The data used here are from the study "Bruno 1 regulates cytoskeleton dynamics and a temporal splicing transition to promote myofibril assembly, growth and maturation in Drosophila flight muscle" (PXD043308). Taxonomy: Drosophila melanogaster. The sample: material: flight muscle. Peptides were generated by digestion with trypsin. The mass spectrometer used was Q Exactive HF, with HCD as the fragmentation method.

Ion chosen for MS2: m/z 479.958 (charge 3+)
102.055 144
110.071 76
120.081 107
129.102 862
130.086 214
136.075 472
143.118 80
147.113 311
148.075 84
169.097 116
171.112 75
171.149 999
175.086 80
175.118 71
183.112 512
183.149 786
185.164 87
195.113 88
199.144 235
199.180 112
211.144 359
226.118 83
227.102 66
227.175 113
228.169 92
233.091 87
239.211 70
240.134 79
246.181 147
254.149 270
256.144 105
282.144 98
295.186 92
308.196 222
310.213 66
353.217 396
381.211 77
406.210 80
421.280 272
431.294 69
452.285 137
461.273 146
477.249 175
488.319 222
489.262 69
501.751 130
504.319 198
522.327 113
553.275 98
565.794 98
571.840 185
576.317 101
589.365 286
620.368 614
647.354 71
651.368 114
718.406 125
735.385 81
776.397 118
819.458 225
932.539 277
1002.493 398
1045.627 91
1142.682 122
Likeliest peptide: VVPPILTETGK[Carbamidomethyl]VK
Conf.: more likely than not
Neutral mass: 1436.852 Da
Marked peaks: a2 at 171.149 | y1-H2O at 129.102 | y11^2 at 620.368 | y1 at 147.113 | y5 at 589.365 | y8 at 932.539 | int(PPIL) at 421.280 | b2 at 199.144 | y7 at 819.458 | int(PPI) at 308.196 | y4 at 488.319 | y1-NH3 at 130.086 | y10^2 at 571.840 | y2 at 246.181 | imm(E) at 102.055 | y6 at 718.406 | y10 at 1142.682 | int(PPILTE) at 651.368 | int(PPILT) at 522.327 | y2-H2O at 228.169 | y5^2 at 295.186 | y9 at 1045.627 | y3 at 431.294